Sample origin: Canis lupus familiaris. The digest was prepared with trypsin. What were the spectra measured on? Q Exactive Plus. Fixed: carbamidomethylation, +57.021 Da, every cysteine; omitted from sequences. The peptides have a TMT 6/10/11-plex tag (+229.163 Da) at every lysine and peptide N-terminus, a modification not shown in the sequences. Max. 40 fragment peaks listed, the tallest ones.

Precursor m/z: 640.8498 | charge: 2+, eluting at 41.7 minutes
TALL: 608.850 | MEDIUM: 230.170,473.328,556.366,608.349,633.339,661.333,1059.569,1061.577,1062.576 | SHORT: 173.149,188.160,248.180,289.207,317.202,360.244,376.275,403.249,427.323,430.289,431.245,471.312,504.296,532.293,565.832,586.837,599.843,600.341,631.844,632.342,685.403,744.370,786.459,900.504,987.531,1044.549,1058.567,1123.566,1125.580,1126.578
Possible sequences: {"SNTEM[Oxidation]PK": "secure"}
Calculated monoisotopic mass: 1279.6848 Da
Precursor mass error: +0.2 ppm
Intensity explained: 73%
Cleavages seen: 6 of 6
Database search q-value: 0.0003
Order not fixed by the main ion series: none
Identified fragments:
  230.170 whole tag
  289.207 a1
  317.202 b1
  376.275 y1
  403.249 a2
  431.245 b2
  473.328 y2
  504.296 a3
  532.293 b3
  556.366 y3-64
  608.850 prec-64^2
  631.844 prec-18^2
  632.342 prec-18^2 isotope
  633.339 a4
  661.333 b4
  685.403 y4-64
  744.370 b5-64
  786.459 y5-64
  900.504 y6-64